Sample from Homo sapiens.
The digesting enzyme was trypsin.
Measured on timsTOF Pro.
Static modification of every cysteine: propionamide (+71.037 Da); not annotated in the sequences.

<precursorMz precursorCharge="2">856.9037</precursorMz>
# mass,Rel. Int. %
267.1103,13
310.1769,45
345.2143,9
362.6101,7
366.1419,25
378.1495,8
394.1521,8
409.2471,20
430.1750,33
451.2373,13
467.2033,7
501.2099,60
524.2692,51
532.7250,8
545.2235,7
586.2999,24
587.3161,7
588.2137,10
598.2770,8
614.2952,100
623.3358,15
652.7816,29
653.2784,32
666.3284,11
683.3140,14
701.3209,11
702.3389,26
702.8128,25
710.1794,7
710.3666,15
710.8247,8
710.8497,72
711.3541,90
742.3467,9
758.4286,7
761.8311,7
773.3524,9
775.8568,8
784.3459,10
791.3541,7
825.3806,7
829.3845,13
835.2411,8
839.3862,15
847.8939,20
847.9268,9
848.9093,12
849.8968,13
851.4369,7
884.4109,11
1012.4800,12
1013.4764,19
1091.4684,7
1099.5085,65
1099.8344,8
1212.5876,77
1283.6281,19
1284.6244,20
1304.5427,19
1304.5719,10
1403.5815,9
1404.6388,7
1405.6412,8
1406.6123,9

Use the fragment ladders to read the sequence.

In neutral form, the 2+ precursor at m/z 856.9037 has a mass of 1711.793 Da.

y series, read from the C-terminus, beginning at water plus a proton (19.018):
y2 310.1769: +291.1591 = possibly K + Y
y3 409.2471: +99.0702 = V
y4 524.2692: +115.0221 = D
y5 623.3358: +99.0666 = V
y6 710.3666: +87.0308 = S
y7 884.4109: +174.0443 = C(+71.04)
y8 1012.4800: +128.0691 = Q
y9 1099.5085: +87.0285 = S
y10 1212.5876: +113.0791 = L/I
y11 1283.6281: +71.0405 = A
Delta (MH+ - last y): 429.17 = a gap (residues unknown)

b ions, from the N-terminus, starting at a proton (1.007):
b? 430.1750: +429.1677 = a gap (residues unknown)
b? 501.2099: +71.0349 = A
b? 614.2952: +113.0853 = L/I
b? 701.3209: +87.0257 = S
b? 829.3845: +128.0636 = Q
b? 1304.5719: +475.1874 = a gap (residues unknown)
Last b ion to whole peptide (MH+, less water): 390.22 = a gap (residues unknown)

Sequence with mass gaps: (429.1677 Da)ALSQCSVDV(291.1591 Da). Each L may be isoleucine.

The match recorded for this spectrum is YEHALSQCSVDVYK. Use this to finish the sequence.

Gap 429.1677 -> YEH (429.165)
Gap 291.1591 -> YK (291.158)
Calculated mass 1711.788 Da; observed 1711.793 Da.

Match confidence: very strong
Fragment annotation: 267.11 -> int EH; 310.18 -> y2; 409.25 -> y3; 430.18 -> b3; 501.21 -> b4; 524.27 -> y4; 586.30 -> a5; 598.28 -> y10-NH3 2+; 614.30 -> b5; 623.34 -> y5; 652.78 -> b11 2+; 653.28 -> b11 2+ M+1; 683.31 -> b6-H2O; 701.32 -> b6; 702.34 -> y12-NH3 2+; 710.37 -> y6; 710.85 -> y12 2+; 711.35 -> y12 2+ M+1; 829.38 -> b7; 847.89 -> prec-H2O 2+; 884.41 -> y7; 1012.48 -> y8; 1099.51 -> y9; 1212.59 -> y10; 1283.63 -> y11; 1284.62 -> y11 M+1; 1304.57 -> b11